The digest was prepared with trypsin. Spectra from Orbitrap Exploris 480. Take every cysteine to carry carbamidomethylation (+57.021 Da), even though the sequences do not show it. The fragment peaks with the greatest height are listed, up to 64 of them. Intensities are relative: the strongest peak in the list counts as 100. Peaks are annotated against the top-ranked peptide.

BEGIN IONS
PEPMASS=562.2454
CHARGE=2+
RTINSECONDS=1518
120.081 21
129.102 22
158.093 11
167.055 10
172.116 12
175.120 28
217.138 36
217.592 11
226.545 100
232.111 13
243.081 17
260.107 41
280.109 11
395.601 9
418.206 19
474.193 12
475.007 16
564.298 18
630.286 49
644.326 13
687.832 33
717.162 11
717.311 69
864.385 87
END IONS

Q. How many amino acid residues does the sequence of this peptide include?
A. Its length is 9 residues.

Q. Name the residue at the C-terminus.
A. Arginine [R].

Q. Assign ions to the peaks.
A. 175.120 -> y1 +R; 418.206 -> y3 +NE; 630.286 -> y5 +PD; 717.311 -> y6 +S; 864.385 -> y7 +F; 260.107 -> b2 +VC; 158.093 -> y1-NH3; 232.111 -> a2; 120.081 -> immonium F

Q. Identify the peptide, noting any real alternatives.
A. VCFSPDNER - almost certain, 99%